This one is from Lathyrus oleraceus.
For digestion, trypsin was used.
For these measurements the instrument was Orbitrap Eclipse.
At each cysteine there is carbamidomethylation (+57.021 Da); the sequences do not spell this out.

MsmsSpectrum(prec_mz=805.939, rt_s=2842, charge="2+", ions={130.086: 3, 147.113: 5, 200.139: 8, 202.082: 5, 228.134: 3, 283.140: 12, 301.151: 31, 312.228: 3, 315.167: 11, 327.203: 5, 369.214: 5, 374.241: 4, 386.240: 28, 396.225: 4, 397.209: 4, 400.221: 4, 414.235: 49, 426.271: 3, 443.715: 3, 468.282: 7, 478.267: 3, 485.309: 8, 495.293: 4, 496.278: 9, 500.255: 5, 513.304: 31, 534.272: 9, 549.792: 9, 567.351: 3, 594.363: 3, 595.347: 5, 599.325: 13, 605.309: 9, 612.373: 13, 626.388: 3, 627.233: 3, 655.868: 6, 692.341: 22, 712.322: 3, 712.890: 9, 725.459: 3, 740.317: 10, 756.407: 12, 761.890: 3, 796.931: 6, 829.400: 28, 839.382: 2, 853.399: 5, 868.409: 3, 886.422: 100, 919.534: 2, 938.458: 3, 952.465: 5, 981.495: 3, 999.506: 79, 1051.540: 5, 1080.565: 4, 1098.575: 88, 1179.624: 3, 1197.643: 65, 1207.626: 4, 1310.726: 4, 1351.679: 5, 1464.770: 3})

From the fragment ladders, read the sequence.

For precursor m/z 805.939 and charge 2+: neutral mass 1609.863 Da.

The y series is read from the C-terminus and starts from water plus a proton (19.018):
y1 147.113: +128.095 = K
y ion 374.241: +227.128 = possibly A + R, or L/I + N, or Q + V
y ion 534.272: +160.031 = C(+57.02)
y ion 605.309: +71.037 = A
y ion 692.341: +87.032 = S
y ion 829.400: +137.059 = H
y ion 886.422: +57.022 = G
y ion 999.506: +113.084 = L/I
y ion 1098.575: +99.069 = V
y ion 1197.643: +99.068 = V
y ion 1310.726: +113.083 = L/I
Subtracting the last y ion from MH+: 300.14 = a gap (residues unknown)

The b series is read from the N-terminus and starts from a proton (1.007):
b ion 301.151: +300.144 = a gap (residues unknown)
b ion 414.235: +113.084 = L/I
b ion 513.304: +99.069 = V
b ion 612.373: +99.069 = V
b ion 725.459: +113.086 = L/I
b ion 919.534: +194.075 = possibly G + H
b ion 1351.679: +432.145 = a gap (residues unknown)
b ion 1464.770: +113.091 = L/I
The gap from the last b ion to the whole peptide (MH+, less water) is 128.09, which corresponds to K

Across the two ladders, b 1351.679 to the complement of y 374.241: 114.04 = a gap consistent with N, or G + G

From these steps alone: <gap 300.144>LVVLGHSAC<gap 114.04>LK. L is written for L/I.

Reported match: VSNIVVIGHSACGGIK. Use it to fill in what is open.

VSN accounts for the 300.144 gap (calc. 300.143).
GG accounts for the 114.04 gap (calc. 114.043).
The whole peptide comes to 1609.861 Da, against 1609.863 measured.

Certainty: confident
Peak assignments:
ion	m/z
y1 +K	147.113
y4 +GGI	374.241
y5 +C	534.272
y6 +A	605.309
y7 +S	692.341
y8 +H	829.400
y9 +G	886.422
y9^2+	443.715
y10 +I	999.506
y10^2+	500.255
y11 +V	1098.575
y11^2+	549.792
y12 +V	1197.643
y12^2+	599.325
y13 +I	1310.726
y13^2+	655.868
y14^2+ +N	712.890
y15^2+ +S	756.407
b3 +VSN	301.151
b4 +I	414.235
b5 +V	513.304
b6 +V	612.373
b7 +I	725.459
b9 +GH	919.534
b14	1351.679
b15 +I	1464.770
y1-17	130.086
y9-18	868.409
y10-18	981.495
y11-18	1080.565
y12-18	1179.624
b3-18	283.140
b4-18	396.225
b4-17	397.209
b5-18	495.293
b5-17	496.278
b6-18	594.363
b6-17	595.347
a4	386.240
a5	485.309
precursor-18^2+	796.931
internal NI-28	200.139
internal SN	202.082
internal NI	228.134
internal IVV	312.228
internal SNI	315.167
internal NIV	327.203
internal NIVV	426.271